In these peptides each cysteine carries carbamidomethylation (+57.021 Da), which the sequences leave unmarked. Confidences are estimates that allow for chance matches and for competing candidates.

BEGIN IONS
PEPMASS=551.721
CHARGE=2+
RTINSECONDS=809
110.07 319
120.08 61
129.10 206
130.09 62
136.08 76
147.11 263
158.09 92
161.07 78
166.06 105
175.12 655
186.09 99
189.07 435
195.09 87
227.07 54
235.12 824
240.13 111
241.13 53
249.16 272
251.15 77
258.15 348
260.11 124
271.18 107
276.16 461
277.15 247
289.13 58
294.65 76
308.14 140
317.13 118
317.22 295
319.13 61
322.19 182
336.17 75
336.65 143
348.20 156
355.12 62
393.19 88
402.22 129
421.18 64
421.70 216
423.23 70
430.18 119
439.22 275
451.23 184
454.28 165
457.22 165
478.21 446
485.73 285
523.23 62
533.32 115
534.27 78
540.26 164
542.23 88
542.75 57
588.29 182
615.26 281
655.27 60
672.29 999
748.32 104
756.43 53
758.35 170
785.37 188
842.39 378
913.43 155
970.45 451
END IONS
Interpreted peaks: 175.12 = y1, 322.19 = y2, 451.23 = y3, 588.29 = y4, 294.65 = y4++, 748.32 = y5, 227.07 = b2, 355.12 = b3, 158.09 = y1-NH3, 430.18 = y6-NH3++, 110.07 = imm. H, 120.08 = imm. F
First choice: [-17.0265]-QDQCHEFR
Match confidence: firm, 99%
PTMs: cyclisation to pyroglutamate on the N-terminus | Monoisotopic mass: 1101.4298 Da | Bonds covered: 6 of 7 | Protein: SPINK5 protein (SPINK5, A6QQG1) | Species: Bos taurus | Measured neutral mass: 1101.427 Da
Probably mixed in: MGAGLGHGMDR (2+, m/z 551.25): 189.07 = b2, 260.11 = b3, 317.13 = b4, 421.18 = y3, 478.21 = y4, 615.26 = y5, 672.29 = y6, 785.37 = y7, 842.39 = y8, 913.43 = y9, 970.45 = y10

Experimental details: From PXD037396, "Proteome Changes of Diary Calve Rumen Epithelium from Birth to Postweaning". Taxonomy: Bos taurus. Sample conditions: strain: Holstein; material: rumen epithelium. The digest was prepared with trypsin. Spectra from Q Exactive HF, fragmentation method HCD.